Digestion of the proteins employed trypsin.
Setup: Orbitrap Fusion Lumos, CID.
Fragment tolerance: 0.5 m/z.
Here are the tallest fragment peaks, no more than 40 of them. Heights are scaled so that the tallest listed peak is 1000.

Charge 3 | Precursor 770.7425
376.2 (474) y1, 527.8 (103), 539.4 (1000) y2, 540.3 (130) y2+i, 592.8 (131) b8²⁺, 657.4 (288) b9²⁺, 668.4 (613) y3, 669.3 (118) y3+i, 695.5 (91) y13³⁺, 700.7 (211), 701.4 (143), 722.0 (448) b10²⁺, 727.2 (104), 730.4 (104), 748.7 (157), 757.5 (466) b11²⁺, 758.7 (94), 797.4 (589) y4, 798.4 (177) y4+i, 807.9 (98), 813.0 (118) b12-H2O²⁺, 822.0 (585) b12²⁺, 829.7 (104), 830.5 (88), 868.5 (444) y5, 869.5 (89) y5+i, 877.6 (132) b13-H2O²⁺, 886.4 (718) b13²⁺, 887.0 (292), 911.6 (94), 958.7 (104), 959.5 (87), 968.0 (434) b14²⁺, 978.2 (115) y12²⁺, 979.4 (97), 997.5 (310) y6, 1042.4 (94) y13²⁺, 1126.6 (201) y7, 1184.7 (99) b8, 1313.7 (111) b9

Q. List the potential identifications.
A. ILENEK(tmt)DLEEAEEYK(tmt) - high

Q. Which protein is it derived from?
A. Tubulin-specific chaperone A (TBCA, O75347), residues 81 to 95.

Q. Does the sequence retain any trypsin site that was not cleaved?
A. Number missed: 1, directly after K6.